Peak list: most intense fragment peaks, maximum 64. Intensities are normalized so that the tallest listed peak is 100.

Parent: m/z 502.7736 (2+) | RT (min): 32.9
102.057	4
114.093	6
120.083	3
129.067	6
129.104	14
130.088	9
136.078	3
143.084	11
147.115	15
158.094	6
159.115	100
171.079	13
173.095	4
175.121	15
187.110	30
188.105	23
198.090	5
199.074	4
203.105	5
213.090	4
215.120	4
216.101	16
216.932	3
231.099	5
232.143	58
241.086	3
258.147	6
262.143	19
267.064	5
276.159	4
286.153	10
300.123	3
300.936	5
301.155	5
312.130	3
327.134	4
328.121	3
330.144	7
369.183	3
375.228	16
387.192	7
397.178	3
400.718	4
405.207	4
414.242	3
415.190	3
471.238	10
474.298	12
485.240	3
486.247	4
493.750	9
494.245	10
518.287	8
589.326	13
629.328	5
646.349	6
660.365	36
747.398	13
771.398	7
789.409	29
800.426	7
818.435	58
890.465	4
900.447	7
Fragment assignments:
y1 +K	147.115
y2 +E	276.159
y3 +E	405.207
y4 +L	518.287
y5 +Q	646.349
y6 +T	747.398
y7 +A	818.435
b2 +SV	187.110
b3 +A	258.147
y1-18	129.104
y1-17	130.088
y3-18	387.192
y7-18	800.426
y7-18^2+	400.718
a2	159.115
int. ATQ	301.155
int. ATQL	414.242
immonium E	102.057
Putative peptide: SVATQLEEK (confidence 0.99)
Mass error: +14.0 ppm; Intensity explained: 41%; Bonds covered: 7 of 8; Neutral mass: 1003.533 Da; Termini: one end was not made by the enzyme; Stretches of unproven order: S1-V2

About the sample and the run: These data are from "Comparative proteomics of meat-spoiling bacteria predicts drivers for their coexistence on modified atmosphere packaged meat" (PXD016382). Conditions of this sample: material: bacterial cells; medium: meat simulation medium; time: exponential growth phase. The proteins were cleaved with trypsin. Instrument used: Q Exactive HF-X. Fragmentation used: HCD.